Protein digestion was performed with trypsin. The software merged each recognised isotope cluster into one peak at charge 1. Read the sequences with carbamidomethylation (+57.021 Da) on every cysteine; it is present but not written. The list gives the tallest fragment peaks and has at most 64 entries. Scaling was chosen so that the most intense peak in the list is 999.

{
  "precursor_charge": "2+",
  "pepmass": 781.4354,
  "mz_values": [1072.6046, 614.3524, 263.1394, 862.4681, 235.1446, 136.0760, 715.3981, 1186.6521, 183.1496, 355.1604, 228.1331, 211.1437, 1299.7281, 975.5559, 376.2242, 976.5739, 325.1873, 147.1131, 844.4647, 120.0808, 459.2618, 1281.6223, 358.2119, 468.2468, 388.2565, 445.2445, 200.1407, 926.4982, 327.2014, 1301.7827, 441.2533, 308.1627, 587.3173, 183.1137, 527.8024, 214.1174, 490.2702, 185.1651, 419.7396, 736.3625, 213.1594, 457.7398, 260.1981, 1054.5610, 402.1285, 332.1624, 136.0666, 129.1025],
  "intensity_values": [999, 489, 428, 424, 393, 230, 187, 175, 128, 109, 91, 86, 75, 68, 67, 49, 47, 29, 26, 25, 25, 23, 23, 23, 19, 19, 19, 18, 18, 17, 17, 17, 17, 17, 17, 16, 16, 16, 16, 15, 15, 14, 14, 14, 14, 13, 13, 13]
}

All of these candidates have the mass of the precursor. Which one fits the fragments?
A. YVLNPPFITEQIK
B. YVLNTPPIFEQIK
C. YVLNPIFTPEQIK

The answer is C.

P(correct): 0.99
Labelled peaks: 1072.6046: y9; 614.3524: y5; 263.1394: b2; 862.4681: y7; 235.1446: a2; 136.0760: imm(Y); 715.3981: y6; 1186.6521: y10; 183.1496: internal PI-CO; 355.1604: internal PEQ; 228.1331: internal LN; 211.1437: internal PI; 1299.7281: y11; 975.5559: y8; 376.2242: b3; 325.1873: internal LNP; 147.1131: y1; 844.4647: y7-H2O; 120.0808: imm(F); 459.2618: internal PIFT; 358.2119: b3-H2O; 468.2468: internal PEQI; 388.2565: y3; 200.1407: internal LN-CO; 327.2014: internal VLN; 587.3173: b5; 527.8024: y9-H2O^2; 490.2702: b4; 185.1651: internal VL-CO; 213.1594: internal VL; 260.1981: y2; 129.1025: y1-H2O